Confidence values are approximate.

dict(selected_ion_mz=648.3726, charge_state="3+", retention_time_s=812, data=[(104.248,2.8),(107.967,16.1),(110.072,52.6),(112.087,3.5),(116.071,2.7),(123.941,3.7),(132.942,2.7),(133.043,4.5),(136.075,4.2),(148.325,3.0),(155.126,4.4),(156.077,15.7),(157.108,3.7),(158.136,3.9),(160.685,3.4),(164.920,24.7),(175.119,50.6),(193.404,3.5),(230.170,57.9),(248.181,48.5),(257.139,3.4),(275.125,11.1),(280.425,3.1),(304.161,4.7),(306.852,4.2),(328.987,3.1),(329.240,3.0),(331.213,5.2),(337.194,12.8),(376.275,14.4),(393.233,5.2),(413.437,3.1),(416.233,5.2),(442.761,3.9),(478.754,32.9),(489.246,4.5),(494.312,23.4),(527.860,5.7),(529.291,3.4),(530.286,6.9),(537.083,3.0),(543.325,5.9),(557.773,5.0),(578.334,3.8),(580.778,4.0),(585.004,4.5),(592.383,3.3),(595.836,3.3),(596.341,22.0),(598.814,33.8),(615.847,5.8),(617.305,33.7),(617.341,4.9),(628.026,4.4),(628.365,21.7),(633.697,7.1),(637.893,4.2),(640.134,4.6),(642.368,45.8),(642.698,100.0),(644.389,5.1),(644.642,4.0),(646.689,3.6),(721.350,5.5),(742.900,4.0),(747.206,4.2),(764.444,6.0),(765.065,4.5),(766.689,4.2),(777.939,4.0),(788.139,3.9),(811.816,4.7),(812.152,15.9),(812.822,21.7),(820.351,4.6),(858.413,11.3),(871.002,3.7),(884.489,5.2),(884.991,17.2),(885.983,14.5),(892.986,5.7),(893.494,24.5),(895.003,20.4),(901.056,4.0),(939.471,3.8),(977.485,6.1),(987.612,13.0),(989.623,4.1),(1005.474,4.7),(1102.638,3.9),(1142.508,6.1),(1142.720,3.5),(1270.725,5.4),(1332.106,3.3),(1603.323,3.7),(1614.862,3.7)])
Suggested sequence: [TMT6plex]-GETRPADSK[TMT6plex]PGTIR
Conf.: confident, 99%
Alternative assignments: n/a
Mods: a TMT 6/10/11-plex tag on the N-terminus and a TMT 6/10/11-plex tag on K9
Cleavages seen: 7 of 13
Peptide ends: one end was not made by the enzyme
Ions assigned:
* 112.087 = Imm-R-NH3
* 157.108 = y1-H2O
* 175.119 = y1
* 230.170 = whole tag
* 337.194 = b4^2
* 416.233 = b2
* 478.754 = b7^2
* 494.312 = y7^2
* 543.325 = y5
* 578.334 = y9-H2O^2
* 642.368 = precursor-H2O^3
* 642.698 = precursor-NH3^3
* 764.444 = y12^2
* 777.939 = b11^2
* 884.991 = b13^2
* 939.471 = b7-NH3
* 987.612 = y7
* 1102.638 = y8
* 1270.725 = y10

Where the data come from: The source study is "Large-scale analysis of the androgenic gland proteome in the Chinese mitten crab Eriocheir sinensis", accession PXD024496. Organism(s): Eriocheir sinensis. Sample conditions: material: androgenic gland. Protein digestion was performed with trypsin. Acquisition details: instrument Q Exactive HF, fragmentation HCD.